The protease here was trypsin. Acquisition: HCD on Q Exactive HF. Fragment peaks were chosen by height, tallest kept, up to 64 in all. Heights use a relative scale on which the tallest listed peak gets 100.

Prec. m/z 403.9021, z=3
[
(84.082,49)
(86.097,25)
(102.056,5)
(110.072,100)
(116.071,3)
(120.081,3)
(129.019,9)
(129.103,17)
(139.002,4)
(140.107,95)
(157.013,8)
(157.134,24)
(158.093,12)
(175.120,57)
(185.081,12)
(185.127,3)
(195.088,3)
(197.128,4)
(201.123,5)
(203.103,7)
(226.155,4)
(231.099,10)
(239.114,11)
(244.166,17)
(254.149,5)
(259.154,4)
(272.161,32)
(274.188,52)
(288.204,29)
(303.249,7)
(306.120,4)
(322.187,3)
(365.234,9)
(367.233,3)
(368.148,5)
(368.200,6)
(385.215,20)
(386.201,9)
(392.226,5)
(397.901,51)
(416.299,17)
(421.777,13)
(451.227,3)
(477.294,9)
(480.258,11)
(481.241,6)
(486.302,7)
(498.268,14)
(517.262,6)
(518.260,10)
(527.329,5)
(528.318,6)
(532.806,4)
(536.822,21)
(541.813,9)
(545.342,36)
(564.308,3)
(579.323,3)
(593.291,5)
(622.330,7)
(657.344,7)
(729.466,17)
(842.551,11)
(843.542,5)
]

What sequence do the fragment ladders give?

The uncharged mass of the precursor at m/z 403.9021 (3+) is 1208.684 Da.

y series | from C-terminus | start H2O + H+ (19.018):
y1 175.120: +156.102 = R
y2 288.204: +113.084 = L/I
y3 416.299: +128.095 = K
y4 545.342: +129.043 = E
y ion 729.466: +184.124 = a mass that would fit A + L/I
y ion 842.551: +113.085 = L/I
Delta (MH+ - last y): 367.14 = a stretch of undetermined residues

The b-ion series, read from the N-terminus, with a start of 1.007 (one proton):
b2 239.114: +238.107 = a mass that would fit H + T
b4 481.241: +242.127 = a mass that would fit E + L/I, or K + N

Given the precursor mass, the b ion at 239.114 and the y ion at 842.551 break bonds that are 129.03 apart: E

Combined: <gap 238.107>EL<gap 184.124>EKLR. These steps give only the mass of each gap. Leu and Ile weigh the same, so both are written L.

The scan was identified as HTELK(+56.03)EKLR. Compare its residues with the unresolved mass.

HT accounts for the 238.107 gap (calc. 238.107).
K(+56.03) accounts for the 184.124 gap (calc. 184.121).
Whole peptide: calculated 1208.688 Da, measured 1208.684.

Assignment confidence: 0.90
Assigned peaks: 175.120 -> y1, 288.204 -> y2, 416.299 -> y3, 545.342 -> y4, 729.466 -> y5, 365.234 -> y5^2, 842.551 -> y6, 421.777 -> y6^2, 486.302 -> y7^2, 536.822 -> y8^2, 239.114 -> b2, 481.241 -> b4, 158.093 -> y1-NH3, 527.329 -> y4-H2O, 528.318 -> y4-NH3, 477.294 -> y7-H2O^2, 397.901 -> precursor-H2O^3, 203.103 -> internal TE-CO, 231.099 -> internal TE, 84.082 -> immonium K-NH3, 86.097 -> immonium L/I, 102.056 -> immonium E, 110.072 -> immonium H